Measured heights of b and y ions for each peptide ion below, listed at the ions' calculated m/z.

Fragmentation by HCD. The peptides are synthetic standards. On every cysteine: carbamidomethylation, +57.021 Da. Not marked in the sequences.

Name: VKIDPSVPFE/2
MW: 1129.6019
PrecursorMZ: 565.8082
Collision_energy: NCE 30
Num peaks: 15
148.060 22 y1
228.171 5 b2
295.129 25 y2
341.255 2 b3
370.221 2 b7²⁺
392.182 100 y3
418.747 4 b8²⁺
456.282 16 b4
491.250 2 y4
553.334 3 b5
640.366 9 b6
675.335 5 y6
739.435 67 b7
836.488 2 b8
983.556 7 b9

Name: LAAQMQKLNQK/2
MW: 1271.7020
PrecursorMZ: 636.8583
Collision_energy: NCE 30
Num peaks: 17
147.113 42 y1
185.128 58 b2
256.166 6 b3
275.171 10 y2
384.224 19 b4
389.214 26 y3
445.250 6 y7²⁺
502.298 19 y4
509.279 16 y8²⁺
544.798 100 y9²⁺
580.316 71 y10²⁺
630.393 19 y5
758.452 19 y6
884.502 6 b8
889.492 55 y7
1017.551 6 y8
1088.588 29 y9

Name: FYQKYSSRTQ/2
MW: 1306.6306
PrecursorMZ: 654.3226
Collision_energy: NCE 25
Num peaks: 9
311.139 14 b2
439.198 29 b3
499.257 43 y8²⁺
578.289 43 y5
580.788 29 y9²⁺
581.288 14 b9²⁺
741.353 100 y6
869.448 57 y7
997.506 29 y8

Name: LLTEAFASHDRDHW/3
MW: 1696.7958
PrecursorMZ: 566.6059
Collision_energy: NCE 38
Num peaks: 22
205.097 44 y1
227.175 100 b2
307.146 2 y4²⁺
328.223 10 b3
342.156 53 y2
433.189 27 y6²⁺
457.183 7 y3
476.705 37 y7²⁺
512.223 38 y8²⁺
585.757 47 y9²⁺
613.284 61 y4
621.276 59 y10²⁺
685.797 24 y11²⁺
728.311 46 y5
736.321 43 y12²⁺
792.863 8 y13²⁺
865.370 45 y6
952.402 95 y7
1023.439 87 y8
1170.508 37 y9
1241.545 32 y10
1370.587 6 y11

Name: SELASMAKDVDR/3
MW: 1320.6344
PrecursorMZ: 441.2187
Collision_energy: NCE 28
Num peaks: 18
175.119 12 y1
217.082 38 b2
316.672 3 y5²⁺
330.166 2 b3
352.190 5 y6²⁺
389.214 7 y3
417.711 11 y7²⁺
461.227 42 y8²⁺
488.235 3 b5
496.745 60 y9²⁺
504.241 13 y4
553.287 100 y10²⁺
617.808 9 y11²⁺
632.336 14 y5
703.373 19 y6
834.414 7 y7
921.446 13 y8
992.483 3 y9

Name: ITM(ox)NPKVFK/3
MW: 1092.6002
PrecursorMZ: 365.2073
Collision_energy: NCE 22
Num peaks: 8
147.113 3 y1
215.139 2 b2
294.181 3 y2
393.250 1 y3
440.241 19 y7²⁺
490.765 100 y8²⁺
618.397 3 y5
732.440 4 y6

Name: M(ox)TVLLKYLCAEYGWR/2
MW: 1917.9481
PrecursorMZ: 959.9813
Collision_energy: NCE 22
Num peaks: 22
175.119 11 y1
249.090 20 b2
348.159 28 b3
418.220 15 y3
461.243 41 b4
574.327 27 b5
581.283 31 y4
702.422 19 b6
729.864 14 y11²⁺
781.363 23 y6
786.406 14 y12²⁺
835.940 20 y13²⁺
865.485 28 b7
941.393 49 y7
978.569 26 b8
1054.477 49 y8
1217.541 100 y9
1338.680 10 b11
1345.636 59 y10
1458.720 34 y11
1501.743 8 b12
1571.804 22 y12